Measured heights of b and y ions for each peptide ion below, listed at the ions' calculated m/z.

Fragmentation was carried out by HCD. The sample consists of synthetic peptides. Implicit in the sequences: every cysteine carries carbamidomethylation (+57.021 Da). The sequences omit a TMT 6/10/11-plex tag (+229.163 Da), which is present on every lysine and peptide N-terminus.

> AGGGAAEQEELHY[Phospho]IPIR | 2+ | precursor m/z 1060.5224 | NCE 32
```
mz:175.119 int:44 (y1)
mz:288.203 int:4 (y2)
mz:301.207 int:37 (b1)
mz:358.229 int:15 (b2)
mz:385.256 int:100 (y3)
mz:415.250 int:13 (b3)
mz:472.272 int:14 (b4)
mz:498.340 int:31 (y4)
mz:543.309 int:25 (b5)
mz:614.346 int:24 (b6)
mz:690.341 int:21 (b12(2+))
mz:741.370 int:22 (y5)
mz:743.389 int:35 (b7)
mz:811.856 int:46 (b13(2+))
mz:868.398 int:29 (b14(2+))
mz:871.447 int:13 (b8)
mz:878.428 int:28 (y6)
mz:881.912 int:4 (y15(2+))
mz:910.422 int:12 (y16(2+))
mz:973.467 int:6 (b16(2+))
mz:991.512 int:25 (y7)
mz:1000.490 int:21 (b9)
mz:1120.555 int:13 (y8)
mz:1129.532 int:30 (b10)
mz:1242.616 int:23 (b11)
mz:1249.598 int:5 (y9)
mz:1379.675 int:18 (b12)
mz:1506.699 int:5 (y11)
mz:1577.736 int:9 (y12)
mz:1622.705 int:10 (b13)
mz:1648.773 int:3 (y13)
mz:1735.789 int:14 (b14)
mz:1762.816 int:3 (y15)
mz:1819.837 int:9 (y16)
mz:1945.926 int:5 (b16)
```

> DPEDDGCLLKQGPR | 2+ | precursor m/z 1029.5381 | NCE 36
```
mz:175.119 int:4 (y1)
mz:272.172 int:3 (y2)
mz:329.193 int:6 (y3)
mz:345.197 int:77 (b1)
mz:442.250 int:2 (b2)
mz:457.252 int:5 (y4)
mz:571.292 int:5 (b3)
mz:629.369 int:35 (y9(2+))
mz:686.319 int:24 (b4)
mz:686.882 int:18 (y10(2+))
mz:744.396 int:6 (y11(2+))
mz:801.346 int:27 (b5)
mz:814.510 int:3 (y5)
mz:857.443 int:100 (y13(2+))
mz:865.445 int:2 (b11(2+))
mz:893.956 int:2 (b12(2+))
mz:927.594 int:5 (y6)
mz:942.482 int:3 (b13(2+))
mz:1018.398 int:3 (b7)
mz:1040.678 int:2 (y7)
mz:1131.483 int:3 (b8)
mz:1200.708 int:3 (y8)
mz:1244.567 int:4 (b9)
mz:1257.730 int:46 (y9)
mz:1372.757 int:22 (y10)
mz:1487.784 int:6 (y11)
mz:1616.826 int:1 (y12)
mz:1713.879 int:25 (y13)
```

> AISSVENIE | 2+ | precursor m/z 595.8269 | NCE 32
```
mz:148.060 int:9 (y1)
mz:261.145 int:9 (y2)
mz:301.207 int:3 (b1)
mz:414.291 int:5 (b2)
mz:501.323 int:7 (b3)
mz:588.355 int:43 (b4)
mz:687.424 int:56 (b5)
mz:816.466 int:71 (b6)
mz:930.509 int:100 (b7)
mz:1043.593 int:2 (b8)
```